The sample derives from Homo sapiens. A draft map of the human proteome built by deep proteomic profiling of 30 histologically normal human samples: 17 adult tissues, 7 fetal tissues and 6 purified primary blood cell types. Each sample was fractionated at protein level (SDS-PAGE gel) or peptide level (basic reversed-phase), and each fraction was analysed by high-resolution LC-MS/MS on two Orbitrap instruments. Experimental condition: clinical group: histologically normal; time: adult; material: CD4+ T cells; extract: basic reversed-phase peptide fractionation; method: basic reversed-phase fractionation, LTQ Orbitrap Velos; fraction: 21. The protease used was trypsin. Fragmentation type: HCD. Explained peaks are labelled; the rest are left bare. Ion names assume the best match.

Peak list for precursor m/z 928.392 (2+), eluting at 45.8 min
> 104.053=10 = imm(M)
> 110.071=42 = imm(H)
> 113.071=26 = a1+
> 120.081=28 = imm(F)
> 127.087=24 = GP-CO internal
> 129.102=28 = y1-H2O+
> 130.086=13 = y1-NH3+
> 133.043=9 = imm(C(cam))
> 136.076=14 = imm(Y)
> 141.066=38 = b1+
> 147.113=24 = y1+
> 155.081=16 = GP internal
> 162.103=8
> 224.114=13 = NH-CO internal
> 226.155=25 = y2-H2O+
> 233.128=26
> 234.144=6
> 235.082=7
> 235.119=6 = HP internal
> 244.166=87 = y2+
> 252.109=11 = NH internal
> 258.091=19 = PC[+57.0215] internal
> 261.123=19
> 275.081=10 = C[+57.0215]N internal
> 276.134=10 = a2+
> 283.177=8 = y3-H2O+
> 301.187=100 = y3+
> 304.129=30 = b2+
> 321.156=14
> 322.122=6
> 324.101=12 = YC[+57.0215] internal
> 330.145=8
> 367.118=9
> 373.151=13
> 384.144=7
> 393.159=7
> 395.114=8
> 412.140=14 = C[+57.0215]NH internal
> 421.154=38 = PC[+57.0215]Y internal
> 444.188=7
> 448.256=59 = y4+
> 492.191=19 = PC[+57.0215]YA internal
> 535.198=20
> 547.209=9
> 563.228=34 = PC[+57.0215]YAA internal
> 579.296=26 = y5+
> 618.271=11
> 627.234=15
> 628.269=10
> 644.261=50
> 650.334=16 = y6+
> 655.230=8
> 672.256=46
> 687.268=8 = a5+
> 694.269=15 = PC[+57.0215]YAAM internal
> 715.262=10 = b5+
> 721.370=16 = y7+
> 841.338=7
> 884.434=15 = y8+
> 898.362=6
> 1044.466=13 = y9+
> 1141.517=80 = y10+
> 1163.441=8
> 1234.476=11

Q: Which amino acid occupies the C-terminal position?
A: Lysine, i.e. K.

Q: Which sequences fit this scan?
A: [+43.0058]-PYC[+57.0215]NHPC[+57.0215]YAAMFGPK
Estimated confidence: 0.99

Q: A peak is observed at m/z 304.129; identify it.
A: The peak at m/z 304.129 belongs to b2+, i.e. the first 2 residues (PY), charge 1+.